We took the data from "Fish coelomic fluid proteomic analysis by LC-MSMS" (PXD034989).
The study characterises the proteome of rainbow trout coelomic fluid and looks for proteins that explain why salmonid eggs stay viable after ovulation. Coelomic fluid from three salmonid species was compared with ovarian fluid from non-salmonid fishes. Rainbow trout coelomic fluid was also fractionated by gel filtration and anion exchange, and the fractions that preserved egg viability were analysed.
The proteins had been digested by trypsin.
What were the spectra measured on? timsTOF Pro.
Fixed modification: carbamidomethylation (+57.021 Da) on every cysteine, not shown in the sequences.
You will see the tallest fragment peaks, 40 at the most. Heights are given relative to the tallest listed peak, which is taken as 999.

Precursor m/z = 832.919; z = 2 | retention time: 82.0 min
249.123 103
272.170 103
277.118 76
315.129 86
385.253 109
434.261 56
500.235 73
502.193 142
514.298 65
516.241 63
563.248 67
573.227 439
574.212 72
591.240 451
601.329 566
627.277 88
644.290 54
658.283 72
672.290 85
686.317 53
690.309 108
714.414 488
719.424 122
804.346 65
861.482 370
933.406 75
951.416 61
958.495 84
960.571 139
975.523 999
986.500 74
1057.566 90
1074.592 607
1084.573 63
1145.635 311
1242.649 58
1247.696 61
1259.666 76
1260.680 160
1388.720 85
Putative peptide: EFENAVNFISEIPR [99%]
PTMs: none
Molecular formula: C75H113N19O24
Bonds covered: 11 of 13
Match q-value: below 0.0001
From protein: Apolipoprotein M (LOC123727780, A0ABM3D219)
Residues: 207-220
Neutral mass: 1663.823 Da
Order not fixed by the main ion series: E1-F2, P13-R14
Marked peaks:
249.123 103 a2
272.170 103 y2
277.118 76 b2
315.129 86 ENA internal
385.253 109 y3
434.261 56 ?
500.235 73 ?
502.193 142 b4-18
514.298 65 y4
516.241 63 ?
563.248 67 a5
573.227 439 b5-18
574.212 72 b5-17
591.240 451 b5
601.329 566 y5
627.277 88 ?
644.290 54 ?
658.283 72 ?
672.290 85 b6-18
686.317 53 ?
690.309 108 b6
714.414 488 y6
719.424 122 ?
804.346 65 b7
861.482 370 y7
933.406 75 b8-18
951.416 61 b8
958.495 84 y8-17
960.571 139 ?
975.523 999 y8
986.500 74 ?
1057.566 90 y9-17
1074.592 607 y9
1084.573 63 ?
1145.635 311 y10
1242.649 58 y11-17
1247.696 61 ?
1259.666 76 y11
1260.680 160 ?
1388.720 85 y12
Probably mixed in: DSITTWQITAISLSK (2+), giving y4 434.261, y7 719.424, y9 960.571, y11 1247.696